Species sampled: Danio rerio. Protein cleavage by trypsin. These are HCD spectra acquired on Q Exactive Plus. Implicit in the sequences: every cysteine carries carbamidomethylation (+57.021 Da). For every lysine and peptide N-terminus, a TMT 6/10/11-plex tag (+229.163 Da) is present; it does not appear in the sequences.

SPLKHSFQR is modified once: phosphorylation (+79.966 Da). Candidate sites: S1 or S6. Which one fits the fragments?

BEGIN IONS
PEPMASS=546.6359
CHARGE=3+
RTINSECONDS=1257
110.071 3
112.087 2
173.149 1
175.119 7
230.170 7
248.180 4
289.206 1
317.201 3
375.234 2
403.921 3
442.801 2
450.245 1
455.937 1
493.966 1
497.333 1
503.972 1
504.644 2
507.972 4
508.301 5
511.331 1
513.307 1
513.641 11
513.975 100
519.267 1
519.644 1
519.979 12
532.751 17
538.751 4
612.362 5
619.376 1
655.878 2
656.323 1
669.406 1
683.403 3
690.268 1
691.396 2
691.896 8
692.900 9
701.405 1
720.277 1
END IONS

The residue carrying it is S6: SPLKHS(ph)FQR. b1 at 317.201, b4++ at 442.801 and b5++ at 511.331 can be explained by S6 but not by S1.

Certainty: near certain
Fragment assignments:
m/z 175.119: y1
m/z 450.245: y3
m/z 317.201: b1
m/z 442.801: b4++
m/z 511.331: b5++
m/z 519.267: y4-H3PO4
m/z 656.323: y5-H3PO4
m/z 612.362: y8-H3PO4++
m/z 619.376: b7-H3PO4++
m/z 683.403: b8-H3PO4++
m/z 289.206: a1
m/z 513.975: precursor-H3PO4+++
m/z 110.071: Imm-H
m/z 112.087: Imm-R-NH3
m/z 230.170: intact tag